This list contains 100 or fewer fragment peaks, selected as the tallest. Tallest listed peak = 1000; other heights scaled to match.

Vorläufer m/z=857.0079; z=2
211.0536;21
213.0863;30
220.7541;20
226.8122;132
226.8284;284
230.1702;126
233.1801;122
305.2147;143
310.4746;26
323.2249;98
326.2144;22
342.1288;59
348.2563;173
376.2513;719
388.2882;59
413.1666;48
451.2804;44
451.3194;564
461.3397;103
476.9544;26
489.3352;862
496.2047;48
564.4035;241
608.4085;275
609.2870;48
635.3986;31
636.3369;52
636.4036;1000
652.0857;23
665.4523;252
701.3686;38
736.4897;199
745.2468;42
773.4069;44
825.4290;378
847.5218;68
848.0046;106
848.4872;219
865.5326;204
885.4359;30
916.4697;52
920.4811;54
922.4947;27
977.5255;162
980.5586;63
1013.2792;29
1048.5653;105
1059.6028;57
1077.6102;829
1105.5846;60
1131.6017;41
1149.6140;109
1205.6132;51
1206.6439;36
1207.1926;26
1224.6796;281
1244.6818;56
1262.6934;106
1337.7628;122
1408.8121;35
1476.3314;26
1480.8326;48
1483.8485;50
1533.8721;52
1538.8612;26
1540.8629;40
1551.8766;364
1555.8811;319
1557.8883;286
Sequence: (tmtpro)-ALFPDEATLK(tmtpro)
Confidence in the match: high, 99%
Modified residues: a TMTpro tag on the N-terminus and a TMTpro tag on K10 | Formula: C67[13C]14H131N13[15N]4O22 | Intensity explained: 69%
Explained peaks:
451.3194	y1+
564.4035	y2+
665.4523	y3+
736.4897	y4+
865.5326	y5+
980.5586	y6+
1077.6102	y7+
1224.6796	y8+
1337.7628	y9+
376.2513	b1+
489.3352	b2+
636.4036	b3+
848.4872	b5+
977.5255	b6+
1048.5653	b7+
1149.6140	b8+
1262.6934	b9+
847.5218	y5-H2O+
1059.6028	y7-H2O+
1131.6017	b8-H2O+
1244.6818	b9-H2O+
348.2563	a1+
461.3397	a2+
608.4085	a3+
848.0046	prec-H2O++
213.0863	int PD
342.1288	int PDE
413.1666	int PDEA
305.2147	tag ion

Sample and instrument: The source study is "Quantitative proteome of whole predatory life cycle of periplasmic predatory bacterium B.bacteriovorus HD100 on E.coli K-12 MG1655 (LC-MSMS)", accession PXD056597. The sample was prepared from Bdellovibrio bacteriovorus HD100. Sample conditions: strain: HD100 and K-12 MG1655; material: cell pellet; genotype: wild type; medium: Ca/HEPES buffer. Digestion enzyme: trypsin. Instrument of acquisition: Orbitrap Fusion Lumos.